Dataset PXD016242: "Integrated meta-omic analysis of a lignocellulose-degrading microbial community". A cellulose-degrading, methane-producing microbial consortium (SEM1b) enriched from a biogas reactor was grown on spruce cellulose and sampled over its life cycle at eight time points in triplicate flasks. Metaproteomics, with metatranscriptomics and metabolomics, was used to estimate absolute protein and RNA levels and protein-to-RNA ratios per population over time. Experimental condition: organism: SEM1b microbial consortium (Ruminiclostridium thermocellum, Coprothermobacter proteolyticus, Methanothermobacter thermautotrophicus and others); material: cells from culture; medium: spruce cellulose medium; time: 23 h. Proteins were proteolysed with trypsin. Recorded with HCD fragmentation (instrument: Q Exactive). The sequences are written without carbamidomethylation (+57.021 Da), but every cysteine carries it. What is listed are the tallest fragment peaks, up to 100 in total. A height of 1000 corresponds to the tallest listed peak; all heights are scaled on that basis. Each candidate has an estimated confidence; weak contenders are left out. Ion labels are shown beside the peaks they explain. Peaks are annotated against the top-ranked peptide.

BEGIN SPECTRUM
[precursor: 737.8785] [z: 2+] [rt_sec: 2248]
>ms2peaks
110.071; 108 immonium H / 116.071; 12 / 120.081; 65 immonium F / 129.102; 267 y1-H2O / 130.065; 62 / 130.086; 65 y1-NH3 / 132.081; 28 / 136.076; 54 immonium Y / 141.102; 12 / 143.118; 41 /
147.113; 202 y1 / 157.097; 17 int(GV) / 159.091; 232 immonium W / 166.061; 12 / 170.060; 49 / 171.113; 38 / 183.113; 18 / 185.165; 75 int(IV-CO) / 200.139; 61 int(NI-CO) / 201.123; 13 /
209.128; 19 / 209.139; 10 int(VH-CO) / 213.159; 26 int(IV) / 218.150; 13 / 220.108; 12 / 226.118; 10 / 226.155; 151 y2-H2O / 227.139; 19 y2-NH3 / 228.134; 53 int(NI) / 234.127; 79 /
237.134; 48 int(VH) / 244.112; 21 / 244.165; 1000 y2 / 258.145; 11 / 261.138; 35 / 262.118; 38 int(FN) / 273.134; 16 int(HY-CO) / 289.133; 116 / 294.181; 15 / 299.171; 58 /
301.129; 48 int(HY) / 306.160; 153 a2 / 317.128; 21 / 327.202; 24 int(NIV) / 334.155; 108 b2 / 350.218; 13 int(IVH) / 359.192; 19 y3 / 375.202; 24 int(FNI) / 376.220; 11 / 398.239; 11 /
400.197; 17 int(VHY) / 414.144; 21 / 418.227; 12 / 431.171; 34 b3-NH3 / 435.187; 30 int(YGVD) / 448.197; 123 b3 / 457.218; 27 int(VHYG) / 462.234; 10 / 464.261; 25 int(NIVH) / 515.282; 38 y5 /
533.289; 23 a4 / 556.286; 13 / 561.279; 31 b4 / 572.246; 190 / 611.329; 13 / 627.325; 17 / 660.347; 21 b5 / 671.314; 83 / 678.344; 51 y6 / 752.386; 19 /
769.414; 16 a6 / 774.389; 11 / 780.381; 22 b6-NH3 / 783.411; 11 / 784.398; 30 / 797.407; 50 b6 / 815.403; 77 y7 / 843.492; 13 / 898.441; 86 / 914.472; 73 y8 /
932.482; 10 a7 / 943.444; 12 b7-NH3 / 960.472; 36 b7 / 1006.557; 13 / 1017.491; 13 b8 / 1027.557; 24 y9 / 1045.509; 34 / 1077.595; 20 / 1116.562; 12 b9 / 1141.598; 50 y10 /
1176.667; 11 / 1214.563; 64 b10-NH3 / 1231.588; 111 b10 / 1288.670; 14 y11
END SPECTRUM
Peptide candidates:
1) WFNIVHYGVDPK [0.99]
Chemical formula: C72H99N17O17; Monoisotopic mass: 1473.7405 Da; Precursor error: +1.3 ppm; Matched intensity: 75%; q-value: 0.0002; Source protein: Serine hydroxymethyltransferase (glyA, B5Y8G6); Location: 137-148; Neutral mass: 1473.742 Da